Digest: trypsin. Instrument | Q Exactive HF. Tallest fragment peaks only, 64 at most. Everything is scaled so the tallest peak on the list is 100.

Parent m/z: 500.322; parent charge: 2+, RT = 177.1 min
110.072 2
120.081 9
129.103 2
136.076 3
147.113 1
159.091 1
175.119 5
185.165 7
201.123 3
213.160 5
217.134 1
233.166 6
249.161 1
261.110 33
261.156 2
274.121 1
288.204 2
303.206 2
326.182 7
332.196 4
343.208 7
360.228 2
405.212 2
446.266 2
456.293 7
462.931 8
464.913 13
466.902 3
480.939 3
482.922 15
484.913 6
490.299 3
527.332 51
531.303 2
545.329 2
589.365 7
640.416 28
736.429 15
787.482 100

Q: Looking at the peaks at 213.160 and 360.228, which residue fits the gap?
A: The observed gap, 147.068, agrees with the residue mass of phenylalanine (F), 147.068.

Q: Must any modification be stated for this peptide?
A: The answer is no.

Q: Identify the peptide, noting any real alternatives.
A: LVFLALPAR (0.99)

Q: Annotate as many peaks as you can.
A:
ion	m/z
imm. F	120.08
y1	175.12
a2	185.17
b2	213.16
y3-17	326.18
internal FLA	332.20
y3	343.21
b3	360.23
y4	456.29
y5	527.33
y6	640.42
y7	787.48

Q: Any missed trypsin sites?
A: There are none.

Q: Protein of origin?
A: Palmitoyltransferase (TGRH88_073390, B9Q2P8, Toxoplasma gondii), residues 37 to 45.

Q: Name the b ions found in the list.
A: b2 and b3.